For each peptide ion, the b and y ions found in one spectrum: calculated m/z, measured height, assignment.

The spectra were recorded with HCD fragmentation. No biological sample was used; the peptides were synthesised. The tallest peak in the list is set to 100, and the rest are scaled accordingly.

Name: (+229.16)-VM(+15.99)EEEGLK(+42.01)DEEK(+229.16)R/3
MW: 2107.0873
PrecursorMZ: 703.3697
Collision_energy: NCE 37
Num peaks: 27
175.119 43 y1
266.692 72 y2++
329.239 52 b1
331.213 21 y3++
395.735 100 y4++
453.248 8 y5++
476.274 6 b2
532.377 12 y2
538.301 8 y6++
594.843 5 y7++
605.317 5 b3
623.354 37 y8++
661.419 5 y3
687.875 17 y9++
734.359 6 b4
752.396 12 y10++
790.462 11 y4
816.918 10 y11++
863.402 4 b5
890.435 3 y12++
905.489 8 y5
920.423 8 b6
967.495 3 b12++
1033.507 4 b7
1075.594 5 y6
1245.700 4 y8
1318.640 2 b9

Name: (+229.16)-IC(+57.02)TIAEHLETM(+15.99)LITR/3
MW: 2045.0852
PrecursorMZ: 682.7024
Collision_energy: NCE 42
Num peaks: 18
175.119 32 y1
276.167 9 y2
343.254 32 b1
389.251 7 y3
502.335 9 y4
503.285 26 b2
527.781 47 b7++
565.305 4 y9++
584.323 11 b8++
604.333 72 b3
648.845 12 b9++
717.417 61 b4
750.418 9 y6
788.454 72 b5
879.460 7 y7
917.496 100 b6
992.544 5 y8
1054.555 2 b7

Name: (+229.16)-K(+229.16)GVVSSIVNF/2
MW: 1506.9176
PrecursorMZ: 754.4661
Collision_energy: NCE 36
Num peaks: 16
166.086 4 y1
280.129 10 y2
379.198 3 y3
465.313 22 b5++
508.829 100 b6++
565.371 66 b7++
587.428 4 b1
614.905 33 b8++
644.450 3 b2
671.927 14 b9++
743.518 7 b3
842.586 6 b4
929.618 3 b5
1016.650 16 b6
1129.734 11 b7
1228.803 4 b8

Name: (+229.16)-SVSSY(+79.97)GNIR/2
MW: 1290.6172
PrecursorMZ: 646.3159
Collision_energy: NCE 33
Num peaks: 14
175.119 100 y1
288.203 24 y2
317.202 49 b1
416.271 54 b2
459.267 7 y4
503.303 23 b3
590.335 13 b4
789.329 13 y6
833.364 12 b5
876.361 56 y7
890.386 12 b6
975.430 20 y8
1004.429 51 b7
1117.513 40 b8

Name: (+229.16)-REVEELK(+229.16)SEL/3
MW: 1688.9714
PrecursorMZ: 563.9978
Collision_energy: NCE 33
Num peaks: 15
132.102 20 y1
193.639 10 b1++
258.161 40 b2++
307.695 5 b3++
348.177 10 y3
372.216 70 b4++
436.737 100 b5++
493.279 35 b6++
671.908 60 b7++
705.434 45 y4
715.424 15 b8++
779.946 25 b9++
818.518 35 y5
947.561 25 y6
1175.672 10 y8

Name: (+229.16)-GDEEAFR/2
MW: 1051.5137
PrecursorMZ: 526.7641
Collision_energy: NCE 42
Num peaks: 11
175.119 90 y1
287.192 6 b1
322.187 9 y2
393.224 36 y3
402.219 46 b2
522.267 22 y4
531.261 43 b3
651.310 46 y5
660.304 100 b4
731.341 58 b5
766.337 6 y6

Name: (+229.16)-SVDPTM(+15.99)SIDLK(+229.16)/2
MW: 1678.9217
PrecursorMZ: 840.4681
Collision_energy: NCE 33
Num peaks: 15
317.202 12 b1
376.276 14 y1
416.271 11 b2
489.360 38 y2
531.298 100 b3
575.323 1 y8++
604.387 9 y3
628.350 1 b4
717.471 4 y4
729.398 3 b5
804.503 5 y5
876.433 1 b6
1149.639 12 y8
1191.576 4 b9
1264.666 1 y9

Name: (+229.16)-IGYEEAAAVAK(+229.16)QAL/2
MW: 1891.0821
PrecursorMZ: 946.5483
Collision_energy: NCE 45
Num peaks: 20
132.102 5 y1
331.198 2 y3
343.254 100 b1
400.276 88 b2
536.340 6 y9++
563.339 39 b3
665.382 4 y11++
688.456 15 y4
692.382 48 b4
759.493 14 y5
781.453 2 b11++
821.424 71 b5
858.561 5 y6
892.461 58 b6
929.598 3 y7
963.498 55 b7
1000.635 2 y8
1034.536 38 b8
1133.604 13 b9
1204.641 4 b10

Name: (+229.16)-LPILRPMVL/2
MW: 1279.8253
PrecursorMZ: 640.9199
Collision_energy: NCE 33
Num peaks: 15
231.170 6 y2
343.254 100 b1
411.792 21 b5++
440.307 1 b2
459.264 6 y4
469.796 2 y8++
525.838 3 b7++
553.391 8 b3
575.373 11 b8++
615.365 2 y5
666.475 4 b4
728.449 2 y6
822.576 2 b5
841.533 1 y7
938.586 74 y8

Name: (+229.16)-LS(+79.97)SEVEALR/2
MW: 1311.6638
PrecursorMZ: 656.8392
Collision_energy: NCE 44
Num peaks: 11
175.119 100 y1
288.203 8 y2
343.254 37 b1
359.240 41 y3
488.283 6 y4
587.351 23 y5
716.394 4 y6
726.327 8 b4
803.426 11 y7
825.396 6 b5
954.438 3 b6

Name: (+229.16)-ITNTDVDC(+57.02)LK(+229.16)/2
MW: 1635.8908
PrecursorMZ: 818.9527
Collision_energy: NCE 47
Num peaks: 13
343.254 100 b1
376.276 67 y1
444.302 35 b2
489.360 19 y2
558.345 25 b3
649.390 32 y3
659.393 8 b4
764.417 10 y4
774.419 58 b5
863.486 5 y5
873.488 4 b6
978.513 3 y6
988.515 17 b7

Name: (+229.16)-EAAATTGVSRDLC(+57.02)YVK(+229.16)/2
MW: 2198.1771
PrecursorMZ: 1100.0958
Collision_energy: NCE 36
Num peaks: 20
359.213 28 b1
376.276 100 y1
430.250 27 b2
475.344 17 y2
501.287 31 b3
572.324 25 b4
638.407 16 y3
644.838 10 b11++
673.372 13 b5
798.438 13 y4
831.441 9 b7
862.927 15 b14++
885.474 12 y14++
911.522 28 y5
920.993 31 y15++
930.509 19 b8
1017.541 12 b9
1269.682 13 y8
1288.669 20 b11
1627.868 9 y12

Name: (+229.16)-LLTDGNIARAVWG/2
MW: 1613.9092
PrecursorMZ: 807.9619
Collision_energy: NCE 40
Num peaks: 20
262.119 13 y2
343.254 80 b1
456.338 32 b2
557.386 14 b3
588.325 7 y5
592.353 18 b9++
627.872 5 b10++
659.362 7 y6
672.413 38 b4
677.406 6 b11++
729.434 13 b5
772.446 6 y7
843.477 65 b6
886.489 5 y8
943.511 100 y9
956.561 12 b7
1027.599 7 b8
1058.538 11 y10
1159.585 18 y11
1272.670 21 y12